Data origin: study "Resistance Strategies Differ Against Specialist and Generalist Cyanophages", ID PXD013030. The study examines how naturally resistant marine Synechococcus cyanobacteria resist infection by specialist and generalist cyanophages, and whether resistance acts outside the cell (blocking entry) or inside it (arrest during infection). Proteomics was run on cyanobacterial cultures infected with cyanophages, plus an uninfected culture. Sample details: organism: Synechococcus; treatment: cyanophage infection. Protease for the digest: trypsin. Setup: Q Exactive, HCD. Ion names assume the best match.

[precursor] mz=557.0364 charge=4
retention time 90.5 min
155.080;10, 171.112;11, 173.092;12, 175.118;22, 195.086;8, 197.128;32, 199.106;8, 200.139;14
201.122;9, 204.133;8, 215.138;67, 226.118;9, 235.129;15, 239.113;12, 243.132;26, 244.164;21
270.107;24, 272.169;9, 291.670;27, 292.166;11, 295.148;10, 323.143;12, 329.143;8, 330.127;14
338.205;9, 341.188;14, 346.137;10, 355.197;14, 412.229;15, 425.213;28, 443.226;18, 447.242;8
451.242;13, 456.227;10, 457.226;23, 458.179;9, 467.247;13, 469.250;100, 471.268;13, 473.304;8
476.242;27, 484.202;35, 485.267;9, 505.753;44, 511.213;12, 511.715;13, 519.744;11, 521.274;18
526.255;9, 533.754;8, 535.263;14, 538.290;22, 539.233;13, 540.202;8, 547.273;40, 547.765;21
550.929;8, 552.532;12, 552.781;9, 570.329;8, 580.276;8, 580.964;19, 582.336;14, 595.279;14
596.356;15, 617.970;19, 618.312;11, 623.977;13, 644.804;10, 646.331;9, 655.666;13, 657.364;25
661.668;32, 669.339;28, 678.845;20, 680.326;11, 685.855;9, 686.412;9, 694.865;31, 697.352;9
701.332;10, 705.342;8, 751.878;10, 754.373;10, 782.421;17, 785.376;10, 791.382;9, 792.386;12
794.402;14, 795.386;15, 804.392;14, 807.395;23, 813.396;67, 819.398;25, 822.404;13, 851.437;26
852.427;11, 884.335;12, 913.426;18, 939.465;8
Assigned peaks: 215.138 a2, 235.129 y5++, 243.132 b2, 270.107 internal PGD, 291.670 y6++, 323.143 internal GAGH, 338.205 b3-H2O, 341.188 y3, 412.229 y4, 467.247 b4-H2O, 469.250 y5, 485.267 b4, 547.273 y16+++, 552.532 p-H2O++++, 552.781 p-NH3++++, 580.964 y17+++, 582.336 y6, 623.977 y18+++, 646.331 y13++, 661.668 y19+++, 678.845 b12-H2O++, 680.326 y7-NH3, 685.855 y14-H2O++, 694.865 y14++, 697.352 y7, 751.878 y15++, 754.373 y8, 813.396 b15-H2O++, 819.398 b7-H2O, 822.404 b15++, 851.437 y9
Likeliest peptide: EILETHNPPK[+57.0215]GTPGDLGAGHK
Match confidence: medium
Other possibilities: none